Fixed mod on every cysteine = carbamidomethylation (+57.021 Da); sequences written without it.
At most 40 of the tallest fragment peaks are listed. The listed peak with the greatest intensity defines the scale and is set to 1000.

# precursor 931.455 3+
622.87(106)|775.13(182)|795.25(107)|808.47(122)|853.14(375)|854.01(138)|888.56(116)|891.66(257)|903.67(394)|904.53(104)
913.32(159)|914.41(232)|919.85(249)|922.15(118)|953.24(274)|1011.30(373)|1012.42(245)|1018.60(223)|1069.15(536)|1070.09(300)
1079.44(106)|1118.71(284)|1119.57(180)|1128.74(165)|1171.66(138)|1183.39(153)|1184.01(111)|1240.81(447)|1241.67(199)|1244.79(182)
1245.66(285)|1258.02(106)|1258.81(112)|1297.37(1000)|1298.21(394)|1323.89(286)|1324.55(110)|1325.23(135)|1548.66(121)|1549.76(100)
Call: AQLDEVTMVTRPVDLLSEEEQMMK
Certainty: near certain, 99%
Modifications: none; Monoisotopic mass: 2791.3442 Da; Source protein: Short/branched chain specific acyl-CoA dehydrogenase, mitochondrial (A0A8W8ING9); Residues: 48-71; Taxon: Magallana gigas; Observed mass: 2791.343 Da; Residues the ladder does not order: A1-Q2, P12-L16, S17-E18, Q21-M22
Peak identities:
1297.37	y22++
1069.15	y18++
1240.81	y21++
903.67	y15++
853.14	y14++
1011.30	y8+
1323.89	b23++
1118.71	y19++
953.24	y16++
891.66	b16++
1012.42	y8+ M+1
1018.60	y17++
775.13	y13++
1244.79	b11+
1128.74	b20++
1183.39	y20++
1548.66	y13+
888.56	b8+
795.25	y6+
1258.02	b22++
622.87	b11++
1549.76	y13+ M+1

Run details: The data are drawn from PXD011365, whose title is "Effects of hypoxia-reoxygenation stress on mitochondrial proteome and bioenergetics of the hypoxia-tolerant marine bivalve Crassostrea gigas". Organism(s): Magallana gigas. Experimental condition: material: gill mitochondria; extract: phosphoprotein-enriched mitochondrial proteins. Digestion protease: trypsin. Peptide fragmentation: CID. The fragment scans are low resolution (about ±0.5 m/z).